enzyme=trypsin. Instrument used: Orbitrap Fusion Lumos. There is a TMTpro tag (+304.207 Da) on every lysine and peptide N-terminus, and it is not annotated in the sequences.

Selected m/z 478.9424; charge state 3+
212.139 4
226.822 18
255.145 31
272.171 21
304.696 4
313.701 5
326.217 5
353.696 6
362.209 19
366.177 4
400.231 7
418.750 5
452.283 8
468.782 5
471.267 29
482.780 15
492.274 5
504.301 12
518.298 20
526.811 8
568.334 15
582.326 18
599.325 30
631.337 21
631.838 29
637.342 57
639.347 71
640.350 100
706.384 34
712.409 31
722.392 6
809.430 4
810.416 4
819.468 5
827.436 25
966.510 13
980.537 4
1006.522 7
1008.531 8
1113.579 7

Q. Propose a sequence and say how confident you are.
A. {"FRDIQAQPR": 0.99}

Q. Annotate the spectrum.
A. 255.145 -> y2-NH3, 272.171 -> y2, 304.696 -> b2(2+), 353.696 -> b3-NH3(2+), 362.209 -> b3(2+), 400.231 -> y3, 418.750 -> b4(2+), 452.283 -> b1, 471.267 -> y4, 482.780 -> b5(2+), 492.274 -> y8(2+), 518.298 -> b6(2+), 582.326 -> b7(2+), 599.325 -> y5, 706.384 -> b3-NH3, 712.409 -> y6, 809.430 -> y7-H2O, 810.416 -> y7-NH3, 819.468 -> b4-NH3, 827.436 -> y7, 966.510 -> y8-NH3

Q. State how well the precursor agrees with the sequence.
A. Against the calculated m/z of 478.9427, the error is -0.7 ppm.

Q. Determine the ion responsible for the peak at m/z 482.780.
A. m/z 482.780 corresponds to b5(2+), i.e. the first 5 residues (FRDIQ), charge 2+.

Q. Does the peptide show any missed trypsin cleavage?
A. 1, C-terminal to R2.